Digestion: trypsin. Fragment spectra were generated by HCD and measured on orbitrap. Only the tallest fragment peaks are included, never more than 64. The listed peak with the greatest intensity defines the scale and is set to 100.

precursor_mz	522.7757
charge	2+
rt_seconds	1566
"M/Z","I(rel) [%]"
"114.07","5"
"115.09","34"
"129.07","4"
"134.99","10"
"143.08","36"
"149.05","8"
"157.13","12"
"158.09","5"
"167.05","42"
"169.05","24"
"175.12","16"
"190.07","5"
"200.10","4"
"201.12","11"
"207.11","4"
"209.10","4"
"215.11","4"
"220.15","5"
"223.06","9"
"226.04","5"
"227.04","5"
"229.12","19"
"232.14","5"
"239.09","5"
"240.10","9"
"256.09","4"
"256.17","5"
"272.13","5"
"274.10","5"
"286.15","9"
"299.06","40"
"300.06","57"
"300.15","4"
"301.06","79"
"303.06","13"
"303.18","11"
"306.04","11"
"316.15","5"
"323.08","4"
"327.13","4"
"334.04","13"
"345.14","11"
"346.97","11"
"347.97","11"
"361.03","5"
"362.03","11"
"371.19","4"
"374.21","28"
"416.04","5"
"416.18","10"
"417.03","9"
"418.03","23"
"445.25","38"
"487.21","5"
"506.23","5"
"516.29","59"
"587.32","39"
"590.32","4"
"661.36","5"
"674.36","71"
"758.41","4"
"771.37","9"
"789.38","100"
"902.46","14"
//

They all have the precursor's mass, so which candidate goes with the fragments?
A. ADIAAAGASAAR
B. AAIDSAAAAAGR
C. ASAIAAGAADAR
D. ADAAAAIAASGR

Answer: B

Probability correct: 0.99
Peaks accounted for: 115.09 -> a2 | 129.07 -> internal AG | 143.08 -> b2 | 158.09 -> y1-NH3 | 175.12 -> y1 | 200.10 -> internal AAG | 201.12 -> internal ID-CO | 215.11 -> y2-NH3 | 229.12 -> internal ID | 232.14 -> y2 | 256.09 -> internal DSA-H2O | 256.17 -> b3 | 274.10 -> internal DSA | 286.15 -> y3-NH3 | 300.15 -> internal AID | 303.18 -> y3 | 316.15 -> internal IDS | 345.14 -> internal DSAA | 371.19 -> b4 | 374.21 -> y4 | 445.25 -> y5 | 516.29 -> y6 | 587.32 -> y7 | 674.36 -> y8 | 771.37 -> y9-H2O | 789.38 -> y9